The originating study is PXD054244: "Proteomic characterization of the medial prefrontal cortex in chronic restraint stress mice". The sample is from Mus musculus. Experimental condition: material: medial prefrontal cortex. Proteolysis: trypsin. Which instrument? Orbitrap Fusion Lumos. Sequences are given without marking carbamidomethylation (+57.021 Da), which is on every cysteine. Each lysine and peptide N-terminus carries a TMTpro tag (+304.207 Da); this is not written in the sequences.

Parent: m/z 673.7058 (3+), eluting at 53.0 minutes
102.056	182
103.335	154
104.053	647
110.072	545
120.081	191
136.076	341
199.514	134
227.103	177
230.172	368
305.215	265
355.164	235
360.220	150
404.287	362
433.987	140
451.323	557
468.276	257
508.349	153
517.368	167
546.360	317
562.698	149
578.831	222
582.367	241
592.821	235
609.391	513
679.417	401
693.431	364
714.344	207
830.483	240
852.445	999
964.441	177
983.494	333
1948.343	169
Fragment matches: 102.056 imm(E) | 104.053 imm(M) | 136.076 imm(Y) | 305.215 tag ion | 451.323 y1 | 468.276 b1 | 582.367 y2 | 679.417 y3 | 852.445 b5 | 983.494 b6
Shortlist:
#1 YPSAEMMLIPMK (prob. 99%)
Modifications: only the fixed ones | Calculated monoisotopic mass: 2018.0900 Da | Precursor error: +2.8 ppm | Explained intensity: 44% | Cleavages seen: 6 of 11 | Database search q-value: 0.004 | Protein's organism: Mus musculus | Precursor neutral mass: 2018.096 Da | Order not fixed by the main ion series: P2-E5, M7-I9